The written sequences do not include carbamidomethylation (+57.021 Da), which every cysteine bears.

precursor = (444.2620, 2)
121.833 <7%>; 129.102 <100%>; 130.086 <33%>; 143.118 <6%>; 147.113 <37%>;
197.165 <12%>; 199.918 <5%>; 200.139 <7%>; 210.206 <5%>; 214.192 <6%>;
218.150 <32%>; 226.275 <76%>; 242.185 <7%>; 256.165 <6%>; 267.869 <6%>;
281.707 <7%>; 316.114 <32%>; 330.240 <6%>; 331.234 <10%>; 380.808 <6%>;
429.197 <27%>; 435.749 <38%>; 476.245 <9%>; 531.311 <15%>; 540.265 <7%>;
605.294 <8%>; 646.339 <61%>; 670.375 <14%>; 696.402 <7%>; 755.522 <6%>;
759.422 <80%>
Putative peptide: KLDEALAK 99%
Modifications: none
Molecular formula: C39H70N10O13
Mass error: -3.3 ppm
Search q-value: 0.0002
Protein match: Eukaryotic translation initiation factor 3 subunit A (CHLRE_13g564250v5, A0A2K3CZ51)
Position in protein: 840-847
Taxon: Chlamydomonas reinhardtii
Order taken from the database: E4-A5
Peak annotations:
mz,ion
147.113,y1
218.150,y2
331.234,y3
531.311,y5
646.339,y6
759.422,y7
242.185,b2
670.375,b6
129.102,y1-H2O
130.086,y1-NH3
200.139,y2-H2O
540.265,b5-NH3
214.192,a2
435.749,p-NH3++
256.165,ALA internal
316.114,DEA internal
429.197,LDEA internal

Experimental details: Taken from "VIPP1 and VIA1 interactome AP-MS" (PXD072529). The study covers Synechocystis sp. PCC 6803 and Chlamydomonas reinhardtii. Experimental condition: extract: co-immunoprecipitation eluate, in-gel trypsin digest. The proteins were cleaved with trypsin. The spectra were recorded with HCD fragmentation.